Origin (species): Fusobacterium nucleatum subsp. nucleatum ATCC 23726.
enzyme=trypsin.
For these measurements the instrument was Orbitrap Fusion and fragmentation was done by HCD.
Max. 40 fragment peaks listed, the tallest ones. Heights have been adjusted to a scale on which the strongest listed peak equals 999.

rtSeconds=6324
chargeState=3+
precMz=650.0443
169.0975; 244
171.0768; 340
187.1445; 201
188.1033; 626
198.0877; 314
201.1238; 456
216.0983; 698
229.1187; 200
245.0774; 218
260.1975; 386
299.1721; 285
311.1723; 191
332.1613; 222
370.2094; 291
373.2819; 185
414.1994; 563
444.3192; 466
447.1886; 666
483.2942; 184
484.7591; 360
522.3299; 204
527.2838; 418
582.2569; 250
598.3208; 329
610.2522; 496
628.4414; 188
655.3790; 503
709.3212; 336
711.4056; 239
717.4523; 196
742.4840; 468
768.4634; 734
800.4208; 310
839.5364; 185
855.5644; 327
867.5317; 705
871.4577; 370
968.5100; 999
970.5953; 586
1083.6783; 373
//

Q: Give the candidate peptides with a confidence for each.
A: KILDQGLVLPAYDYVLK (99%)

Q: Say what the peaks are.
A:
m/z 260.1975: y2
m/z 299.1721: int. QGL
m/z 332.1613: int. PAY
m/z 414.1994: int. LDQG
m/z 447.1886: int. PAYD
m/z 484.7591: y8^2+
m/z 522.3299: y4
m/z 610.2522: int. PAYDY
m/z 655.3790: b6
m/z 709.3212: int. PAYDYV
m/z 768.4634: b7
m/z 800.4208: y6
m/z 839.5364: a8
m/z 867.5317: b8
m/z 871.4577: y7
m/z 968.5100: y8

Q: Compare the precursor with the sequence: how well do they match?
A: We calculate m/z 650.0433, so the error is +1.5 ppm.